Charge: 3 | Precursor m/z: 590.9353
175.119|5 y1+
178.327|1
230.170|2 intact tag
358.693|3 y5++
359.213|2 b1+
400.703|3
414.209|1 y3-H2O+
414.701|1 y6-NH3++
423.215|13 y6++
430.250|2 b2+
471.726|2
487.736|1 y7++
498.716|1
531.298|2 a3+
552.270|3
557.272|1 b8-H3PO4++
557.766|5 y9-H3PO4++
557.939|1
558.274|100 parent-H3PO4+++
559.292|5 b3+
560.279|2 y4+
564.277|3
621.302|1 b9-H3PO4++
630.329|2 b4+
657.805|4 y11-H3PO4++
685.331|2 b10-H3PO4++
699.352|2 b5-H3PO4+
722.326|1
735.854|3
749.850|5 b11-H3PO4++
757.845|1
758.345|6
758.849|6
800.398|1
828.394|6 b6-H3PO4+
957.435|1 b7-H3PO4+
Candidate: (+229.16)-EAEAS(+79.97)EERQQER
Certainty: secure, 99%
Also possible: none
Mods: a TMT 6/10/11-plex tag on the N-terminus and phosphorylation on S5
Formula: C64[13C]4H113N21[15N]O31P
Calculated mass: 1769.7784 Da
Bonds covered: 9 of 11
Source protein: Isoform 2 of Sarcalumenin (Srl, Q7TQ48-1)
Protein's organism: Mus musculus

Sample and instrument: The sample derives from Mus musculus. The sample: strain: C57BL/6J; material: quadriceps muscle; extract: TiO2 phosphopeptide enrichment (acetyl-lysine flow-through); sex: male; mixed groups: young, aged, aged + Corylin, pooled reference. Proteolysis was carried out with trypsin. Instrument of acquisition: Orbitrap Fusion Lumos.